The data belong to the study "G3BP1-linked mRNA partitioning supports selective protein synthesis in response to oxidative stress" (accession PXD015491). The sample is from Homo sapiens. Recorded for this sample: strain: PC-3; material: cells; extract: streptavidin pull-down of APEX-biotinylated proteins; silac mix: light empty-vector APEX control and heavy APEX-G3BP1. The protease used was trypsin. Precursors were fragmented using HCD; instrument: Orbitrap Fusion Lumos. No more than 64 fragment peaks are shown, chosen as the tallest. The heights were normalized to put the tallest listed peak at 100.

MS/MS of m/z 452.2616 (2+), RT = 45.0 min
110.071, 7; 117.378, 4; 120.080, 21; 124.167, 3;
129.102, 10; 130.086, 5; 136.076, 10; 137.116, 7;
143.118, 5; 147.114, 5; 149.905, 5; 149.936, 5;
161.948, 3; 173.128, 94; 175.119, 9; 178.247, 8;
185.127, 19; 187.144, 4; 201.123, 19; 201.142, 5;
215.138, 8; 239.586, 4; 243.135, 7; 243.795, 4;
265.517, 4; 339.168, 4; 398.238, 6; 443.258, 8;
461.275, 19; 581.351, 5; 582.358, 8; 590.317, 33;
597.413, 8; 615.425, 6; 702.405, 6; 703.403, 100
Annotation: 185.127 y1+, 461.275 y3+, 590.317 y4+, 703.403 y5+, 201.123 b2+, 173.128 a2+, 215.138 int. LE-CO, 243.135 int. LE, 136.076 Imm-Y
Sequences that fit:
1) SILEYLR[+10.0083], tentative
2) SLLESVQK, speculative
The evidence is split between these peptides.